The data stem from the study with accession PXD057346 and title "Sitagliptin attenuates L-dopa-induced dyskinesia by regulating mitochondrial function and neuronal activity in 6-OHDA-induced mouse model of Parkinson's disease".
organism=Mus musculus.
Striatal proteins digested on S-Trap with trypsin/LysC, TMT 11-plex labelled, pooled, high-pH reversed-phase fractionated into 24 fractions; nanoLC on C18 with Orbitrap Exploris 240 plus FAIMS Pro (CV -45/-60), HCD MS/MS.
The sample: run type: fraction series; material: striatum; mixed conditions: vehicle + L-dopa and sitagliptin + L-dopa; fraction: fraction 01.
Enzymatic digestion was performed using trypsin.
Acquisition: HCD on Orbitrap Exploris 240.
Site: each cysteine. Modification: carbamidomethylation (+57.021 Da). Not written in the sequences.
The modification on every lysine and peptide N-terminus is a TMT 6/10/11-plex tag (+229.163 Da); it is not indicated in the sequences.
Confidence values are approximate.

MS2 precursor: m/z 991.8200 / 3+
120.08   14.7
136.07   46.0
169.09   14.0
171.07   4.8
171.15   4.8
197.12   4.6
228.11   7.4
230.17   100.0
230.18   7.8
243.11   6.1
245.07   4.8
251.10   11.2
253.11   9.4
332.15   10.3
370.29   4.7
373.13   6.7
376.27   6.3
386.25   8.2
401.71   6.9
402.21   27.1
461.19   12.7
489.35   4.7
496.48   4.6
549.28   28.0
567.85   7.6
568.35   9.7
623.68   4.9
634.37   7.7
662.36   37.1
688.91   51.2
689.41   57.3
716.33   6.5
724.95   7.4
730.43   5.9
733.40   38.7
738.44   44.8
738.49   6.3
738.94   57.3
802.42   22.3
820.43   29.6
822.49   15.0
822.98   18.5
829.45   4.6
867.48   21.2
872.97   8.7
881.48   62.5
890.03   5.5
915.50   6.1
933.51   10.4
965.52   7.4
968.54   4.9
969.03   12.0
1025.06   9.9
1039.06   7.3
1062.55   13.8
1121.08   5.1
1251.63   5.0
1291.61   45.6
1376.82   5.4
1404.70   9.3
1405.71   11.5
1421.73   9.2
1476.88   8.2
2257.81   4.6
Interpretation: GDFLASLENDIKPAFGTNQEDYA, 99%
Monoisotopic mass: 2972.4809 Da | Error: -14.4 ppm | Bonds covered: 13 of 22 | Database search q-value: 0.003 | Protein's organism: Mus musculus | Termini: one end was not made by the enzyme
Peaks accounted for:
| m/z | ion |
|---|---|
| 253.11 | y2 |
| 402.21 | b2 |
| 549.28 | b3 |
| 662.36 | b4 |
| 733.40 | b5 |
| 820.43 | b6 |
| 933.51 | b7 |
| 1062.55 | b8 |
| 1291.61 | b10 |
| 1404.70 | b11 |
| 881.48 | b12 2+ |
| 965.52 | b14 2+ |
| 1039.06 | b15 2+ |
| 802.42 | b6-H2O |
| 915.50 | b7-H2O |
| 872.97 | b12-NH3 2+ |
| 634.37 | a4 |
| 373.13 | internal QED |
| 120.08 | immonium F |
| 136.07 | immonium Y |
| 230.17 | tag ion |
| 1405.71 | b11 13C |